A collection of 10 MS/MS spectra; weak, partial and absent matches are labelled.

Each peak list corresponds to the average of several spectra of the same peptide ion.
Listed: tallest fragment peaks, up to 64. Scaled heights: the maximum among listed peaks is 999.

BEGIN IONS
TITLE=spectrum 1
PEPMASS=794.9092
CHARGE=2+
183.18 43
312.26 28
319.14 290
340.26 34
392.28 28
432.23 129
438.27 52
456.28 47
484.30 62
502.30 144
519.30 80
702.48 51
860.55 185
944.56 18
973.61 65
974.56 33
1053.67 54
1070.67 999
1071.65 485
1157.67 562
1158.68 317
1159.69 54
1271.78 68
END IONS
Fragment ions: 1070.67 = y10; 1157.67 = y11; 1071.65 = y10 M+1; 1158.68 = y11 M+1; 319.14 = b3; 860.55 = y8; 502.30 = b5-NH3; 432.23 = b4; 519.30 = b5; 973.61 = y9; 1053.67 = y10-NH3; 702.48 = y6; 456.28 = y4-NH3; 974.56 = y9 M+1
What it could be:
#1 M(ox)GNISPLTGTQGQIR	90%
Calculated monoisotopic mass: 1587.8039 Da
Bond coverage: 6 of 14
Taxon: Zea mays
Order not fixed by the main ion series: M1-N3, T8-G9, T10-R15

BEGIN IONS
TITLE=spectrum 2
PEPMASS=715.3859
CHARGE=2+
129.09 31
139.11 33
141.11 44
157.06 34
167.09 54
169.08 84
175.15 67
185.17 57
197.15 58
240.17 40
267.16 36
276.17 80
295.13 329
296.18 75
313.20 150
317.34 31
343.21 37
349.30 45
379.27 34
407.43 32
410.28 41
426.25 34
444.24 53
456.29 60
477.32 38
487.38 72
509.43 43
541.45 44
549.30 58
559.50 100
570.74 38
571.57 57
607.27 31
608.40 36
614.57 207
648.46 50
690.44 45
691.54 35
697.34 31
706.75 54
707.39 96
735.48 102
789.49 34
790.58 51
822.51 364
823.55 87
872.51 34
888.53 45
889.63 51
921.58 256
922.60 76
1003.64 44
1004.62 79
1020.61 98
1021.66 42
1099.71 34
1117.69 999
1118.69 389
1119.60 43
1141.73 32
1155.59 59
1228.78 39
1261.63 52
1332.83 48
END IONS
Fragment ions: 1117.69 = y11; 1118.69 = y11 M+1; 822.51 = y8; 295.13 = b3-H2O; 921.58 = y9; 614.57 = y12-H2O^2+; 313.20 = b3; 735.48 = y7; 559.50 = y11^2+; 1020.61 = y10; 823.55 = y8 M+1; 922.60 = y9 M+1; 175.15 = y1; 549.30 = y5; 185.17 = b2; 167.09 = b2-H2O; 648.46 = y6; 1332.83 = y13; 349.30 = y3; 1003.64 = y10-NH3; 509.43 = b5; 1021.66 = y10 M+1; 410.28 = b4; 1228.78 = y12-NH3; 608.40 = b6; 1099.71 = y11-H2O
What it could be:
#1 PSQPVVSSVTVSSR	99%
Calculated monoisotopic mass: 1428.7573 Da
Bond coverage: 11 of 13
Order not fixed by the main ion series: T10-V11

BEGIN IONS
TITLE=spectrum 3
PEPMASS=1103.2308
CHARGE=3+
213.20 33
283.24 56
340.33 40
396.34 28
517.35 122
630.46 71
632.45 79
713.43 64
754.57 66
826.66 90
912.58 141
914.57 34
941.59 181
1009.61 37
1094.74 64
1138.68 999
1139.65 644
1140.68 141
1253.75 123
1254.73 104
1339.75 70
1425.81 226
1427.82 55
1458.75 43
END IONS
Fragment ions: 1138.68 = y10 or b11; 1425.81 = y13; 912.58 = y8 or b9; 1253.75 = b12; 1254.73 = b12 M+1; 754.57 = y6; 713.43 = y13^2+
What it could be:
#1 LAQPNAGLM(ox)ILDPYGAQISTVPESATPFPHR	60%
#2 other	40%

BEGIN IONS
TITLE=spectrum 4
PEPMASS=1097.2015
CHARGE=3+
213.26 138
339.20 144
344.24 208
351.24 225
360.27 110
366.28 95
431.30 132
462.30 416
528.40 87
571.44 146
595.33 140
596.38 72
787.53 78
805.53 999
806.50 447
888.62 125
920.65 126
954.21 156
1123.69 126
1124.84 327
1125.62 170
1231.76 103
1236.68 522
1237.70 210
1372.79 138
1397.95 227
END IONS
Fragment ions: 805.53 = y7; 1236.68 = b12-H2O; 806.50 = y7 M+1; 462.30 = y4-H2O; 1124.84 = y21^2+; 351.24 = y3; 954.21 = y18^2+; 571.44 = b11^2+; 595.33 = y5; 1372.79 = y12; 1123.69 = b11-H2O; 920.65 = y8; 366.28 = b4-H2O; 787.53 = y7-H2O; 596.38 = y5 M+1
What it could be:
#1 QPASLSDPFVVLETTSSSAHPFADPLDEFGK	60%
#2 other	40%

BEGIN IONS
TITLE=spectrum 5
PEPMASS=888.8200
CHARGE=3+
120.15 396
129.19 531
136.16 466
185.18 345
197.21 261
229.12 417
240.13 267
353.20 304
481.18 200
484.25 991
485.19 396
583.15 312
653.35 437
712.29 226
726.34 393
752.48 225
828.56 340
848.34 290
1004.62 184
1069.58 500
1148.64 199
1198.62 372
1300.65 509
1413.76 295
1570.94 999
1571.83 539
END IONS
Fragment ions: 1570.94 = y14; 484.25 = y4 or b4; 1571.83 = y14 M+1; 1069.58 = y9; 726.34 = y6; 1198.62 = y10; 353.20 = b3-H2O; 712.29 = b6
What it could be:
#1 LQELNNAVLVSALTEELTIEHLSK	90%
Calculated monoisotopic mass: 2663.4382 Da
Bond coverage: 5 of 23
Order not fixed by the main ion series: L1-N6, A7-V10, S11-T14, E16-T18, I19-K24

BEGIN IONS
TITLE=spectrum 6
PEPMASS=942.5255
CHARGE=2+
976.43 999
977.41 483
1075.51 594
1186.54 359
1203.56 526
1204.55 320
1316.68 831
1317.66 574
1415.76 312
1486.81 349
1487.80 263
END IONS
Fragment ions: 976.43 = y9; 1316.68 = y12; 1075.51 = y10; 1317.66 = y12 M+1; 1203.56 = y11; 977.41 = y9 M+1; 1486.81 = y14; 1204.55 = y11 M+1; 1415.76 = y13; 1487.80 = y14 M+1
What it could be:
#1 LAGGVAVIQVGAQTETELK	90%
Calculated monoisotopic mass: 1883.0364 Da
Bond coverage: 6 of 18
Order not fixed by the main ion series: L1-V5, G11-K19

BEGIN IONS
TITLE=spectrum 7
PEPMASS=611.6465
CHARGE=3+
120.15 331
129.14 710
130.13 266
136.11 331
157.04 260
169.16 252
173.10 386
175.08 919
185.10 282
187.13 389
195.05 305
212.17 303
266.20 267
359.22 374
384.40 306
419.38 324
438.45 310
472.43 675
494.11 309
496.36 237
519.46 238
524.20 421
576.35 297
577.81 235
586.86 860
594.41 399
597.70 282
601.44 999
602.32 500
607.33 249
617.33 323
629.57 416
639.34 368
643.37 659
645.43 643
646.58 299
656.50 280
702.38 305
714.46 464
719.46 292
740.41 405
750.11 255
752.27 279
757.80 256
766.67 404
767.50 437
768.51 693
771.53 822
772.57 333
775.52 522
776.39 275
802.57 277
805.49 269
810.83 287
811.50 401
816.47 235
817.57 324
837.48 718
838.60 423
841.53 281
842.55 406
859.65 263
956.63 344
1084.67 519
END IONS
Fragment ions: 601.44 = y5; 175.08 = y1; 771.53 = y7; 472.43 = y4; 1084.67 = y11; 602.32 = y5 M+1; 714.46 = y6; 842.55 = y8; 811.50 = y16^2+; 359.22 = y3; 956.63 = y9; 772.57 = y7 M+1; 212.17 = b2; 802.57 = y16-H2O^2+; 266.20 = b3-NH3; 496.36 = b10^2+
What it could be:
#1 NPAEQ(deam)AHGANAGLEIAIR	85%
#2 NPAEQAHGAN(deam)AGLEIAIR	10%
The peaks do not settle the modification site.
Calculated monoisotopic mass: 1831.9177 Da
Bond coverage: 10 of 17
Order not fixed by the main ion series: N1-P2, A3-H7, G8-A9, A16-I17

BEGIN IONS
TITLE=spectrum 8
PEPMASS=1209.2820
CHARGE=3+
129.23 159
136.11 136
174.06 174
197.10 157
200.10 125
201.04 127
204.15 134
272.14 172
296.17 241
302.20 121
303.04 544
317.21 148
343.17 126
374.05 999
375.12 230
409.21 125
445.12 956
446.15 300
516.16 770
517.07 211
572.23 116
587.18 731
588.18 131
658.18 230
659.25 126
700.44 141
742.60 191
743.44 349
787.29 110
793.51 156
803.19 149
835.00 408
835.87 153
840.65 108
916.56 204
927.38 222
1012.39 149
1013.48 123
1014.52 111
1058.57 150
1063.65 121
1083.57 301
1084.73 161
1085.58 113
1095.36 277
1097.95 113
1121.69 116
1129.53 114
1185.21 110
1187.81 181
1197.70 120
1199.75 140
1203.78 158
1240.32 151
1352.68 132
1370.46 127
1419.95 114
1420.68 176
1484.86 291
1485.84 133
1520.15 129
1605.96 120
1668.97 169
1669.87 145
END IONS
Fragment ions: 374.05 = b3; 445.12 = b4; 516.16 = b5; 587.18 = b6; 303.04 = b2; 835.00 = y16^2+; 1484.86 = y28^2+; 375.12 = b3 M+1; 658.18 = b7; 927.38 = b10-H2O; 517.07 = b5 M+1; 916.56 = y17^2+; 1420.68 = y27^2+; 174.06 = b1; 793.51 = y7; 1058.57 = b11; 317.21 = y3; 136.11 = imm. Y; 204.15 = y2; 588.18 = b6 M+1; 1520.15 = y29^2+; 659.25 = b7 M+1; 1129.53 = b12; 787.29 = b8
What it could be:
#1 (ac)-MEAAAAAETGLAQ(deam)KPVVLYPSPGMGHLVSM(ox)IELGK	98%
Calculated monoisotopic mass: 3624.8242 Da
Bond coverage: 15 of 34
Order not fixed by the main ion series: T9-L11, Q13-L18, P20-V28, S29-E32, G34-K35

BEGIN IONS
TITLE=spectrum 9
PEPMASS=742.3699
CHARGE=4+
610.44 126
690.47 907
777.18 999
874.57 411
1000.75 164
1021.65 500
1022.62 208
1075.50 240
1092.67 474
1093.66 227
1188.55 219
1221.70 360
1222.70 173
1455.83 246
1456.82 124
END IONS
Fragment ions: 777.18 = y15^2+; 690.47 = y7; 1021.65 = y10; 1092.67 = y11; 874.57 = y9; 1221.70 = y12; 1455.83 = y14; 1093.66 = y11 M+1; 1022.62 = y10 M+1; 1222.70 = y12 M+1; 1000.75 = y19^2+; 1456.82 = y14 M+1
What it could be:
#1 LLLSASGGHMEGNFPPHEAFAIGGTNSVR	90%
Calculated monoisotopic mass: 2965.4505 Da
Bond coverage: 8 of 28
Order not fixed by the main ion series: L1-M10, E11-F14, P16-H17, A21-I22, G23-R29

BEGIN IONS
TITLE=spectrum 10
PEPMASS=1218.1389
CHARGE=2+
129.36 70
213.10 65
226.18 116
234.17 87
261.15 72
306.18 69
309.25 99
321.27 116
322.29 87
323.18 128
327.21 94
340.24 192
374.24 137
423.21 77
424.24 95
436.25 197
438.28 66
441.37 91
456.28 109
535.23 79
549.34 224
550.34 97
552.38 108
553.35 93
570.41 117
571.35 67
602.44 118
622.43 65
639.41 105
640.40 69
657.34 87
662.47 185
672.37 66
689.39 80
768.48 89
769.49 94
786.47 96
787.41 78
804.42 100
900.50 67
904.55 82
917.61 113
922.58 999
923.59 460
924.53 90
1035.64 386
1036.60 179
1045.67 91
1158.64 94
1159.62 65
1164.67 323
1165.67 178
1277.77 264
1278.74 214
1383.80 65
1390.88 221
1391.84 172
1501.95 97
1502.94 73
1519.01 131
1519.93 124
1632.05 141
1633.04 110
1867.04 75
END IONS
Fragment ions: 922.58 = y8; 923.59 = y8 M+1; 1035.64 = y9; 1164.67 = y10; 1277.77 = y11; 549.34 = y5; 1390.88 = y12; 1278.74 = y11 M+1; 436.25 = y4; 340.24 = b3; 662.47 = y6; 1036.60 = y9 M+1; 1165.67 = y10 M+1; 1391.84 = y12 M+1; 1632.05 = y14; 1519.01 = y13; 323.18 = b3-NH3; 1519.93 = y13 M+1; 570.41 = b5; 321.27 = y3; 917.61 = b8; 1633.04 = y14 M+1; 552.38 = b5-H2O; 639.41 = b6-H2O; 804.42 = b7; 550.34 = y5 M+1; 1501.95 = y13-NH3; 786.47 = b7-H2O; 424.24 = b4-NH3; 1158.64 = b10; 1045.67 = b9; 441.37 = b4; 234.17 = y2; 657.34 = b6; 904.55 = y8-H2O; 423.21 = b4-H2O; 1502.94 = y13-NH3 M+1; 900.50 = b8-NH3; 1159.62 = b10 M+1; 1383.80 = b12-NH3
What it could be:
#1 NPQTESFLQLLELPYLLDSSK	99%
Calculated monoisotopic mass: 2434.2632 Da
Bond coverage: 16 of 20
Order not fixed by the main ion series: N1-Q3, P14-Y15, S20-K21

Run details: The sample is from Zea mays. Fragmentation type: HCD. Fragment m/z values are accurate only to about 0.5.